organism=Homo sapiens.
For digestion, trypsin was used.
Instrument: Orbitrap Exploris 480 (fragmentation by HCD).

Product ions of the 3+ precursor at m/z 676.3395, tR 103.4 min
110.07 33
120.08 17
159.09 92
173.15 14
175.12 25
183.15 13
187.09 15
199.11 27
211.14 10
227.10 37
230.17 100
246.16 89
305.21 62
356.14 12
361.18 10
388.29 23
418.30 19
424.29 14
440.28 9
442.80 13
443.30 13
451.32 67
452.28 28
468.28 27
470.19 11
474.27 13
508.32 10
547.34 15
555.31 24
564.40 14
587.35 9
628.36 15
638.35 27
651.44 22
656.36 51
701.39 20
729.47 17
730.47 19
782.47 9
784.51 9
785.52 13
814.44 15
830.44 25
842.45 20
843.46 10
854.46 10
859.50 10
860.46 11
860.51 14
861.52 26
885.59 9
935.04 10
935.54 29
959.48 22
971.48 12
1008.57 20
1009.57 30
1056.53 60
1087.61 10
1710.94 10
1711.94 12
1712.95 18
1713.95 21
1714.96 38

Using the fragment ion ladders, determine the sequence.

The precursor's neutral mass is 2025.997 Da, given m/z 676.3395 and charge 3+.

Starting from water plus a proton (19.018), the y series reads from the C-terminus:
y1 175.12: +156.10 = R
y2 246.16: +71.04 = A
y3 361.18: +115.02 = D
y4 474.27: +113.09 = L/I
y5 587.35: +113.08 = L/I
y6 701.39: +114.04 = N
y7 830.44: +129.05 = E
y8 959.48: +129.04 = E
y9 1056.53: +97.05 = P
Whole peptide (MH+) minus the last y ion: 970.47 = a stretch that the mass alone does not identify

b series | from N-terminus | start H+ (1.007):
b1 468.28: +467.27 = Y with the terminal +304.21
b2 555.31: +87.03 = S
b3 656.36: +101.05 = T
b5 971.48: +315.12 = a gap that may be E + W (this step gives no order)

Partial sequence: (tmtpro)-YST[gap 315.12]PEENLLDAR. L stands for leucine or isoleucine, which have the same mass.

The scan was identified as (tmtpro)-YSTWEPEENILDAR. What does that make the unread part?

315.12: WE, 315.122 by calculation
The peptide's calculated mass is 2025.997 Da.

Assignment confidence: very strong
Interpreted peaks: 159.09 -> W immonium; 246.16 -> y2; 305.21 -> cleaved tag; 1056.53 -> y9; 656.36 -> b3; 468.28 -> b1; 638.35 -> b3-H2O; 175.12 -> y1; 830.44 -> y7; 555.31 -> b2; 959.48 -> y8; 701.39 -> y6; 628.36 -> a3; 474.27 -> y4; 971.48 -> b5; 356.14 -> EPE internal; 470.19 -> PEEN internal; 361.18 -> y3; 587.35 -> y5; 440.28 -> a1